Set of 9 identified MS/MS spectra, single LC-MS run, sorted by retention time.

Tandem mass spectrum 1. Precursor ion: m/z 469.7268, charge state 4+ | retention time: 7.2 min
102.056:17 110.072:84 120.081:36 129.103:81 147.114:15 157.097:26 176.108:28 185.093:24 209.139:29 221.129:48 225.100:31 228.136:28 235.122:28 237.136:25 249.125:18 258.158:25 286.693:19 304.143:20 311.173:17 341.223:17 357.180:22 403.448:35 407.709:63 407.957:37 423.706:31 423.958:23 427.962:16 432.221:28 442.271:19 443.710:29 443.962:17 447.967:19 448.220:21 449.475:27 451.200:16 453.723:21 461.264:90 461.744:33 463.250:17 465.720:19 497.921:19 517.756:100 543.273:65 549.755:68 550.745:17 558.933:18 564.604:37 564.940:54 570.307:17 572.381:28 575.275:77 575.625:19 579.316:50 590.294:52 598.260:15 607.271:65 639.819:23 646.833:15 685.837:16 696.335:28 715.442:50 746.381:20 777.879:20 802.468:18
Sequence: SPHVNKDSREQFEM[Oxidation]R
Assignment confidence: 90%
Other candidates: nothing close
Mods: oxidation on M14
Species: Acididesulfobacillus acetoxydans
Neutral mass: 1874.878 Da
Residues whose order the peaks leave open: H3-K6, S8-Q11, M14-R15
Interpreted peaks: 451.20 -> y3 +EM[Oxidation]R; 598.26 -> y4 +F; 549.76 -> y8^2; 607.27 -> y9^2 +D; 564.60 -> y13^3; 423.71 -> y13^4; 447.97 -> y14^4 +P; 185.09 -> b2 +SP; 639.82 -> b11^2; 777.88 -> b13^2 +FE; 258.16 -> y2-CH4SO; 517.76 -> y8-CH4SO^2; 575.28 -> y9-CH4SO^2; 304.14 -> b3-H2O; 157.10 -> a2; 102.06 -> imm E; 110.07 -> imm H; 120.08 -> imm F; 423.96 -> y13^4+i; 448.22 -> y14^4+i; 564.94 -> y13^3+i

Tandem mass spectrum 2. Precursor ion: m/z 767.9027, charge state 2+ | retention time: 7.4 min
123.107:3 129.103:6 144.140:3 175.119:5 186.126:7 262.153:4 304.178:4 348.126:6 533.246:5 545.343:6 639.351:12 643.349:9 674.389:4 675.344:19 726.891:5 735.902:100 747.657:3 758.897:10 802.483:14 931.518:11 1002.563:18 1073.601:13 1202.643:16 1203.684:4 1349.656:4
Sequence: GKM[Oxidation]EAAEKEAVLSR
Assignment confidence: 99%
Other candidates: nothing close
Mods: oxidation on M3
Species: Acididesulfobacillus acetoxydans
Neutral mass: 1533.791 Da
Residues whose order the peaks leave open: G1-K2, A10-L12
Interpreted peaks: 175.12 -> y1 +R; 262.15 -> y2 +S; 545.34 -> y5 +AVL; 674.39 -> y6 +E; 802.48 -> y7 +K; 931.52 -> y8 +E; 1002.56 -> y9 +A; 1073.60 -> y10 +A; 1202.64 -> y11 +E; 675.34 -> y12^2 +M[Oxidation]; 186.13 -> b2 +GK; 533.25 -> b5 +M[Oxidation]EA; 643.35 -> y12-CH4SO^2; 735.90 -> parent-CH4SO^2; 758.90 -> parent-H2O^2; 348.13 -> int(M[Oxidation]EA)

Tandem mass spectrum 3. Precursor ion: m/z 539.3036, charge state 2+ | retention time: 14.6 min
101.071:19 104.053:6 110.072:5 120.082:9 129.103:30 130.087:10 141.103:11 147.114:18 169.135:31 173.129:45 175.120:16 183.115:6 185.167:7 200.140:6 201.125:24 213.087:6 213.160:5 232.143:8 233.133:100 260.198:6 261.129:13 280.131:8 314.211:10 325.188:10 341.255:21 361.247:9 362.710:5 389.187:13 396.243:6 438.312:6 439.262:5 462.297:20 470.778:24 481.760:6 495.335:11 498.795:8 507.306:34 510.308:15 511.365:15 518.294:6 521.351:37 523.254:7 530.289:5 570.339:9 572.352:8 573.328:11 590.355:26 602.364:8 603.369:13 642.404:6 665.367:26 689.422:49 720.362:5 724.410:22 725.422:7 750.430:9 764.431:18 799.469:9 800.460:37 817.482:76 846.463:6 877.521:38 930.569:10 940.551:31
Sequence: M[Oxidation]IQVQTTLK
Assignment confidence: 99%
Other candidates: nothing close
Mods: oxidation on M1
Species: Acididesulfobacillus acetoxydans
Neutral mass: 1076.593 Da
Residues whose order the peaks leave open: none
Interpreted peaks: 147.11 -> y1 +K; 260.20 -> y2 +L; 361.25 -> y3 +T; 462.30 -> y4 +T; 590.36 -> y5 +Q; 689.42 -> y6 +V; 817.48 -> y7 +Q; 930.57 -> y8 +I; 261.13 -> b2 +M[Oxidation]I; 389.19 -> b3 +Q; 129.10 -> y1-H2O; 130.09 -> y1-NH3; 573.33 -> y5-NH3; 799.47 -> y7-H2O; 800.46 -> y7-NH3; 325.19 -> b3-CH4SO; 233.13 -> a2; 507.31 -> parent-CH4SO^2; 101.07 -> imm Q; 104.05 -> imm M
Apparently also in the isolation window: TVLVFAKGDK (2+), giving 201.13 -> b2; 314.21 -> b3; 518.29 -> y5; 665.37 -> y6; 764.43 -> y7; 877.52 -> y8

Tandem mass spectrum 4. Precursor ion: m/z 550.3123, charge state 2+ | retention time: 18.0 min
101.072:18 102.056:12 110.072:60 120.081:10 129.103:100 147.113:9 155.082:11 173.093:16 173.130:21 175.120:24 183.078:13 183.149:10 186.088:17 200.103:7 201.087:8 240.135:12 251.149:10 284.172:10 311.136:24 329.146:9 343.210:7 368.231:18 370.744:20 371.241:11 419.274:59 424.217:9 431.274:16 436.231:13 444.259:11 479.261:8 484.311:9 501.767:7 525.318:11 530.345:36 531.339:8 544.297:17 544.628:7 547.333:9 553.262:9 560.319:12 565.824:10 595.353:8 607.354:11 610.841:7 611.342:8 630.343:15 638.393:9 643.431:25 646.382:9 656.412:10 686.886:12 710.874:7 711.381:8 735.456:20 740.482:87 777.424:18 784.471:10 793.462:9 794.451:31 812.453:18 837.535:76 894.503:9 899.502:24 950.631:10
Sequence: TVDQSLLPAR
Assignment confidence: 90%
Other candidates: nothing close
Mods: none
Species: Acididesulfobacillus acetoxydans
Neutral mass: 1098.610 Da
Residues whose order the peaks leave open: T1-V2, S5-L7, P8-A9
Interpreted peaks: 175.12 -> y1 +R; 343.21 -> y3 +PA; 656.41 -> y6 +SLL; 784.47 -> y7 +Q; 899.50 -> y8 +D; 638.39 -> y6-H2O; 173.13 -> a2; 101.07 -> imm Q
Apparently also in the isolation window: EAQLEKLPPLVQKR (3+), giving 201.09 -> b2; 329.15 -> b3; 431.27 -> y3; 530.35 -> y4; 643.43 -> y5; 740.48 -> y6; 812.45 -> b7; 837.54 -> y7

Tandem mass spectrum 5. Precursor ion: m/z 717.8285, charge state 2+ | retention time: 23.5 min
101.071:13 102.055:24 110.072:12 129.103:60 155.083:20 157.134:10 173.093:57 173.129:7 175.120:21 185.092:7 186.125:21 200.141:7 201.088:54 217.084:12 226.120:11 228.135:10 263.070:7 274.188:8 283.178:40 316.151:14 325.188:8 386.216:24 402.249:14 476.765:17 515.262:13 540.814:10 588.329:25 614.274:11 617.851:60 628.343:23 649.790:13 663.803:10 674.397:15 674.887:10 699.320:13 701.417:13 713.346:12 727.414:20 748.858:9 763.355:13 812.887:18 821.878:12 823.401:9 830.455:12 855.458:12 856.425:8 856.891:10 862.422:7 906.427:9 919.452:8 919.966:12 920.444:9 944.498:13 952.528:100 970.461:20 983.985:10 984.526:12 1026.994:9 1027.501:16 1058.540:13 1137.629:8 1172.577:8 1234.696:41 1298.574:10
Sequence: M[Oxidation]DNNNELWQVR
Assignment confidence: 90%
Other candidates: nothing close
Mods: oxidation on M1
Species: Acididesulfobacillus acetoxydans
Neutral mass: 1433.642 Da
Residues whose order the peaks leave open: M1-D2
Interpreted peaks: 175.12 -> y1 +R; 274.19 -> y2 +V; 402.25 -> y3 +Q; 588.33 -> y4 +W; 701.42 -> y5 +L; 830.46 -> y6 +E; 944.50 -> y7 +N; 1058.54 -> y8 +N; 1172.58 -> y9 +N; 263.07 -> b2 +M[Oxidation]D; 101.07 -> imm Q; 102.06 -> imm E
Apparently also in the isolation window: AETDVVTISHHHFDHDAVQVLPGKPQVIEGPGR (5+), giving 201.09 -> b2; 386.22 -> y4; 515.26 -> y5; 628.34 -> y6; 727.41 -> y7; 952.53 -> y9; 1234.70 -> y12

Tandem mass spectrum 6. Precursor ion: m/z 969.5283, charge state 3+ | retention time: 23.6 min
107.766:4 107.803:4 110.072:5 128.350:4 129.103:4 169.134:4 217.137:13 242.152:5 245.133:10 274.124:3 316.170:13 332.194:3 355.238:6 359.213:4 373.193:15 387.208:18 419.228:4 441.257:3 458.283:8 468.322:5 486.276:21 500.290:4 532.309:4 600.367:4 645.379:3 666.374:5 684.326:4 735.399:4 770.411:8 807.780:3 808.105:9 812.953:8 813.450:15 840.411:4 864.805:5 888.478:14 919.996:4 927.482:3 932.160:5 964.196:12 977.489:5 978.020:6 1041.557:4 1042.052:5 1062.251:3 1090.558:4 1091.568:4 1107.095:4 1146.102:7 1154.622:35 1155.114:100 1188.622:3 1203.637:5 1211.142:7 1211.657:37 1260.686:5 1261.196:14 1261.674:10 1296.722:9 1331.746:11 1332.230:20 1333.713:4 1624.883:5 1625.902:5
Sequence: IMAAVLPEKDVDGVHPVNRGYILSGQK
Assignment confidence: 90%
Other candidates: nothing close
Mods: none
Species: Acididesulfobacillus acetoxydans
Neutral mass: 2905.563 Da
Residues whose order the peaks leave open: I1-M2, P7-E8, K9-D10, V11-D12, G13-H15, P16-I22, G25-K27
Interpreted peaks: 332.19 -> y3 +GQK; 419.23 -> y4 +S; 532.31 -> y5 +L; 1331.75 -> y12; 666.37 -> y12^2; 1624.88 -> y15 +GVH; 812.95 -> y15^2; 920.00 -> y17^2 +VD; 1041.56 -> y19^2 +KD; 1154.62 -> y21^2 +PE; 1211.14 -> y22^2 +L; 1260.69 -> y23^2 +V; 245.13 -> b2 +IM; 316.17 -> b3 +A; 387.21 -> b4 +A; 486.28 -> b5 +V; 129.10 -> y1-H2O; 1146.10 -> y21-NH3^2; 217.14 -> a2; 359.21 -> a4; 458.28 -> a5; 242.15 -> int(AAV); 274.12 -> int(MAA); 355.24 -> int(AAVL); 373.19 -> int(MAAV); 684.33 -> int(PEKDVD); 110.07 -> imm H; 813.45 -> y15^2+i; 1042.05 -> y19^2+i

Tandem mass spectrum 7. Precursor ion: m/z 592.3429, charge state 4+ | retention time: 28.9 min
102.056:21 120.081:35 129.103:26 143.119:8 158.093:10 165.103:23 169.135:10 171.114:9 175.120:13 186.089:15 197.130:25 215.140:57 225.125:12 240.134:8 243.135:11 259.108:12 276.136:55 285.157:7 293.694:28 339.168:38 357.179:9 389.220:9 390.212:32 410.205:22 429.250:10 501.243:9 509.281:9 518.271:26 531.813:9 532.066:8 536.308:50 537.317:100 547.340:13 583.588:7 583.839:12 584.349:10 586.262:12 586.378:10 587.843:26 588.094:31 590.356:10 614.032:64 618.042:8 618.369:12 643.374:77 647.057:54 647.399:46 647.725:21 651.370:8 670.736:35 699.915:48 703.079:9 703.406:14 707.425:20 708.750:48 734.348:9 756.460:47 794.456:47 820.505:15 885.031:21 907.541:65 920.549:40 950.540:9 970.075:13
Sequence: ELNAVAEKLITLGKQGDLAARR
Assignment confidence: 90%
Other candidates: nothing close
Mods: none
Species: Acididesulfobacillus acetoxydans
Neutral mass: 2365.342 Da
Residues whose order the peaks leave open: E1-L2, T11-L12, G13-D17, L18-R21
Interpreted peaks: 175.12 -> y1 +R; 586.38 -> y5; 293.69 -> y5^2; 536.31 -> y10^2; 643.37 -> y12^2 +TL; 429.25 -> y12^3; 699.92 -> y13^2 +I; 756.46 -> y14^2 +L; 820.51 -> y15^2 +K; 547.34 -> y15^3; 885.03 -> y16^2 +E; 590.36 -> y16^3; 920.55 -> y17^2 +A; 614.03 -> y17^3; 970.08 -> y18^2 +V; 647.06 -> y18^3; 670.74 -> y19^3 +A; 708.75 -> y20^3 +N; 531.81 -> y20^4; 243.14 -> b2 +EL; 357.18 -> b3 +N; 158.09 -> y1-NH3; 583.84 -> y11-H2O^2; 225.13 -> b2-H2O; 339.17 -> b3-H2O; 410.21 -> b4-H2O; 950.54 -> b9-H2O; 102.06 -> a1; 215.14 -> a2; 587.84 -> parent-H2O^4; 588.09 -> parent-NH3^4; 143.12 -> int(AV-CO); 171.11 -> int(AV); 186.09 -> int(NA); 285.16 -> int(NAV); 532.07 -> y20^4+i
Apparently also in the isolation window: FQLSGIPPAPR (2+), giving 276.14 -> b2; 389.22 -> b3; 537.32 -> y5; 707.43 -> y7; 794.46 -> y8; 907.54 -> y9

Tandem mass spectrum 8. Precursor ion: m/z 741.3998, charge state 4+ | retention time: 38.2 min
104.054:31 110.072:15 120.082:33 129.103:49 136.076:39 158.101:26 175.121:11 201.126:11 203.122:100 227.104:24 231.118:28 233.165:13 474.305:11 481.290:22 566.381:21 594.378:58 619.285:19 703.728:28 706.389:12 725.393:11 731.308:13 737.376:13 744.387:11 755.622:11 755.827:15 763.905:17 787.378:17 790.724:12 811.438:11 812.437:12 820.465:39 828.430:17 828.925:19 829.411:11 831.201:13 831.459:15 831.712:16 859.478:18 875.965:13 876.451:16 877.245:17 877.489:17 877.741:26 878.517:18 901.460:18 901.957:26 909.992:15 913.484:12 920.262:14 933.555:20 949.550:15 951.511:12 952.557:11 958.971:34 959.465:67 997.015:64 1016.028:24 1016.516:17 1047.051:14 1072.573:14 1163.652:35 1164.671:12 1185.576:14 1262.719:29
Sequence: RGPIGIPELIDFEDESLETYGKSKLR
Assignment confidence: 90%
Other candidates: nothing close
Mods: none
Species: Acididesulfobacillus acetoxydans
Neutral mass: 2961.570 Da
Residues whose order the peaks leave open: R1-G5, P7-E8, F12-E18, T19-L25
Interpreted peaks: 175.12 -> y1 +R; 952.56 -> y8; 901.46 -> y15^2; 958.97 -> y16^2 +D; 481.29 -> b5; 594.38 -> b6 +I; 820.47 -> b8 +PE; 933.56 -> b9 +L; 997.02 -> b18-H2O^2; 566.38 -> a6; 120.08 -> imm F; 136.08 -> imm Y; 901.96 -> y15^2+i; 959.47 -> y16^2+i
Apparently also in the isolation window: MVGGQEDMIVDVAYQLAQKK (3+), giving 231.12 -> b2; 474.31 -> y4; 878.52 -> y7; 949.55 -> y8; 1163.65 -> y10; 1262.72 -> y11

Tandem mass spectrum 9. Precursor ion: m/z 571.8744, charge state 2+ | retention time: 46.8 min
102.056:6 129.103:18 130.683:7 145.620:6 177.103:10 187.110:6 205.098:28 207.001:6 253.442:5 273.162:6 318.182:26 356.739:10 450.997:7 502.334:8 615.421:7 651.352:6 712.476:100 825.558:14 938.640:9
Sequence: GFLLPLLTLR
Assignment confidence: 99%
Other candidates: nothing close
Mods: none
Species: Acididesulfobacillus acetoxydans
Neutral mass: 1141.734 Da
Residues whose order the peaks leave open: G1-F2, L7-R10
Interpreted peaks: 502.33 -> y4; 615.42 -> y5 +L; 712.48 -> y6 +P; 356.74 -> y6^2; 825.56 -> y7 +L; 938.64 -> y8 +L; 205.10 -> b2 +GF; 318.18 -> b3 +L; 177.10 -> a2

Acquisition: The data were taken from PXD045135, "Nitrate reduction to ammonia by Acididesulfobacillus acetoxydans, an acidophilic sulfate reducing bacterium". The analysed material came from Acididesulfobacillus acetoxydans. Sample conditions: strain: DSM 29876; material: cells; medium: anoxic basal medium with glycerol and yeast extract; time: mid-exponential phase; treatment: sulfate as electron acceptor (20 mM sulfate). The proteins had been digested by trypsin. Acquisition: HCD on Orbitrap Exploris 480.